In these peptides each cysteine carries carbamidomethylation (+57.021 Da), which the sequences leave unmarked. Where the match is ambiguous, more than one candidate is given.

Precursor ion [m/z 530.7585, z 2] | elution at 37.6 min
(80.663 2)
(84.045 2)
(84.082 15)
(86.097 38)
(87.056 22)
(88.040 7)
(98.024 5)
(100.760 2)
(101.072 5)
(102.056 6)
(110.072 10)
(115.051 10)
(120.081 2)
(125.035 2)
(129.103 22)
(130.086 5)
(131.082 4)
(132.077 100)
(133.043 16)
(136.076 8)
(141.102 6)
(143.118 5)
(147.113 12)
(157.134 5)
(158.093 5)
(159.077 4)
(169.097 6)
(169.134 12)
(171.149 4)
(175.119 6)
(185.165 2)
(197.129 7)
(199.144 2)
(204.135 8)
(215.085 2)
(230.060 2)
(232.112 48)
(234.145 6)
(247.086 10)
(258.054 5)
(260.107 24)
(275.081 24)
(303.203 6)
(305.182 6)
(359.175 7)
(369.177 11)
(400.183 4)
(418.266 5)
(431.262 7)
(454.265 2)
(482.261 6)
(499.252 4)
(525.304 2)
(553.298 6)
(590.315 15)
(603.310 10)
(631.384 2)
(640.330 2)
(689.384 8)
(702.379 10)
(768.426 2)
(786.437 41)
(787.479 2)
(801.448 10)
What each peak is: 147.113 -> y1 +K; 234.145 -> y2 +S; 305.182 -> y3 +A; 418.266 -> y4 +L; 590.315 -> y6 +GD; 689.384 -> y7 +V; 786.437 -> y8 +P; 275.081 -> b2 +NC; 129.103 -> y1-H2O; 130.086 -> y1-NH3; 768.426 -> y8-H2O; 258.054 -> b2-NH3; 87.056 -> a1; 247.086 -> a2; 369.177 -> PVGD internal; 482.261 -> PVGDL internal; 553.298 -> PVGDLA internal; 84.082 -> immonium K-NH3; 86.097 -> immonium L/I; 88.040 -> immonium D; 133.043 -> immonium C(cam)
Leading candidate: NCPVGDLASK [high, 99%]
Chemical formula: C43H73N13O16S
Theoretical neutral mass: 1059.5019 Da
Intensity explained: 43%
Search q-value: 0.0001
Precursor neutral mass: 1059.502 Da

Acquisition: The peptides come from proteins digested with trypsin. MS/MS acquired on Q Exactive.